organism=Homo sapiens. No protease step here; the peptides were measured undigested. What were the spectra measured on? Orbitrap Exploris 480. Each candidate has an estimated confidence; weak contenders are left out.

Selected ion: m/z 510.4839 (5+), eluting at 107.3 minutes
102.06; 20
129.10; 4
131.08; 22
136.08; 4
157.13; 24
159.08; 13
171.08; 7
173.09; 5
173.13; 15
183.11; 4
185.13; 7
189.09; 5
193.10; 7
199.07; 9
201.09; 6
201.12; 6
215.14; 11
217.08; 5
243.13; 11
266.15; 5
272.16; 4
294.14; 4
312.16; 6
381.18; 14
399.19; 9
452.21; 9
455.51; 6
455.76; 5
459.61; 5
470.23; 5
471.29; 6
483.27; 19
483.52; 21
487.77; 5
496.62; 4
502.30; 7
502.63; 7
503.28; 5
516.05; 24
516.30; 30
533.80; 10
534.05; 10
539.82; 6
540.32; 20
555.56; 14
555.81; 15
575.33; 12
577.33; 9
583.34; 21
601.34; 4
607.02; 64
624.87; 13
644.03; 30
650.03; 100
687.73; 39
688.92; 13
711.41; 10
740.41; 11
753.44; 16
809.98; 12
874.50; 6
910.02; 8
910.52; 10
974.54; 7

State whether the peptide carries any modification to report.
Modifications to report: none.

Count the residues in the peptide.
Number of residues: 23.

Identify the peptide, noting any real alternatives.
1. ESLSAIEAELEKVAHQLQALRRG, 99%

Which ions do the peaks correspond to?
y8++ (471.29) | y9++ (539.82) | y10++ (575.33) | y11++ (624.87) | y12++ (688.92) | y12+++ (459.61) | y13++ (753.44) | y13+++ (502.63) | y14++ (809.98) | y14+++ (540.32) | y15++ (874.50) | y15+++ (583.34) | y16++ (910.02) | y16+++ (607.02) | y17++ (974.54) | y17+++ (650.03) | y18+++ (687.73) | y19+++ (711.41) | y20+++ (740.41) | b2+ (217.08) | b2-H2O+ (199.07) | b3-H2O+ (312.16) | b4-H2O+ (399.19) | b5-H2O+ (470.23) | a1+ (102.06) | a2+ (189.09) | SA-CO internal (131.08) | AI-CO internal (157.13) | SA internal (159.08) | EA-CO internal (173.09) | SL-CO internal (173.13) | SL-H2O internal (183.11) | AI internal (185.13) | EA internal (201.09) | SL internal (201.12) | IE-CO internal (215.14) | IE internal (243.13) | LSA internal (272.16) | y16++ iso1 (910.52)